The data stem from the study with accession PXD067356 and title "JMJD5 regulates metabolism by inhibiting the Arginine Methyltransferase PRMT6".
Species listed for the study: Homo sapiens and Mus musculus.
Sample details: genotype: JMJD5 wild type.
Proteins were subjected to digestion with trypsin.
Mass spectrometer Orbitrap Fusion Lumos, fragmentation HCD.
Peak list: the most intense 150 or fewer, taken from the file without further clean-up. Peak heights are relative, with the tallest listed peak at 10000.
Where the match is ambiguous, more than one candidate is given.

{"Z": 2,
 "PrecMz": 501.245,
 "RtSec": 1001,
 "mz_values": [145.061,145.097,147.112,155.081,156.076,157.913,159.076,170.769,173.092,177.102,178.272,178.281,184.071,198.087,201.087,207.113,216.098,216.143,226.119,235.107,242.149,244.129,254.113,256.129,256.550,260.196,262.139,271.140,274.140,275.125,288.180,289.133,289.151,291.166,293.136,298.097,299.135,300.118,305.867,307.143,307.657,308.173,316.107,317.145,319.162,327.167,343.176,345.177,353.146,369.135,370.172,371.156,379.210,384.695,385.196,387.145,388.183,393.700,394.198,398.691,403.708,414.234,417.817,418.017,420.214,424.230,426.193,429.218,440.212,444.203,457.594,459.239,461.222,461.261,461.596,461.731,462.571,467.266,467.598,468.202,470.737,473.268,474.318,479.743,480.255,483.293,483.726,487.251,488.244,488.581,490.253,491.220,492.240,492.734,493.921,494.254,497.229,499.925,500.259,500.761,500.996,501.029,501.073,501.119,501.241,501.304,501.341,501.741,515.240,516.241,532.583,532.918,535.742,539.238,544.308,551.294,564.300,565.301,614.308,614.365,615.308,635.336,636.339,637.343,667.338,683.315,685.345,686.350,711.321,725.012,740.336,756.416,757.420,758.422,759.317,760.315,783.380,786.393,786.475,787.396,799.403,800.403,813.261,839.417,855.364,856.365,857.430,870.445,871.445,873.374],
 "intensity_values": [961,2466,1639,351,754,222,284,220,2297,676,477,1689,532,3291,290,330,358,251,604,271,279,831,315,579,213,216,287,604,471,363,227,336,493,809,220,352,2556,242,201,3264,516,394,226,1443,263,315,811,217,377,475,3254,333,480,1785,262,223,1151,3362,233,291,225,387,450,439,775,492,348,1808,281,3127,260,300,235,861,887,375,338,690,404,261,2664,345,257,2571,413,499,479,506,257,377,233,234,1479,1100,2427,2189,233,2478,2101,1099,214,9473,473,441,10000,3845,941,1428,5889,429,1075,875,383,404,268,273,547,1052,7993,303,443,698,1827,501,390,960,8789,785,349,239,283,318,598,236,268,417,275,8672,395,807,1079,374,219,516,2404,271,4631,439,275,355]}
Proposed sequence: [Carbamyl]-TATAVAHC[Carbamidomethyl]K - 0.90
Modified residues: carbamylation on the N-terminus and carbamidomethylation on C8 | Calculated mass: 1000.4760 Da | Backbone bonds with an ion: 8 of 8 | Observed mass: 1000.475 Da | Stretches of unproven order: none
Annotation:
145.061: b1+
145.097: int(AT-CO)
147.112: y1+
155.081: int(AT-H2O)
173.092: int(AT)
198.087: b2-H2O+
216.098: b2+
226.119: int(ATA-H2O)
242.149: int(AVA)
244.129: int(ATA)
289.133: y2-H2O+
289.151: a3+
298.097: int(HC[Carbamidomethyl])
299.135: b3-H2O+
307.143: y2+
307.657: y5++
308.173: int(VAH)
317.145: b3+
343.176: y6++
369.135: int(AHC[Carbamidomethyl])
370.172: b4-H2O+
379.210: int(AVAH)
384.695: y7-H2O++
385.196: y7-H2O++ 13C
388.183: b4+
393.700: y7++
394.198: y7++ 13C
420.214: y8-H2O++
426.193: y3-H2O+
429.218: y8++
444.203: y3+
468.202: int(VAHC[Carbamidomethyl])
487.251: b5+
492.240: parent-H2O++
492.734: parent-NH3++
497.229: y4-H2O+
515.240: y4+
516.241: y4+ 13C
614.308: y5+
615.308: y5+ 13C
685.345: y6+
686.350: y6+ 13C
786.393: y7+
787.396: y7+ 13C
839.417: y8-H2O+
857.430: y8+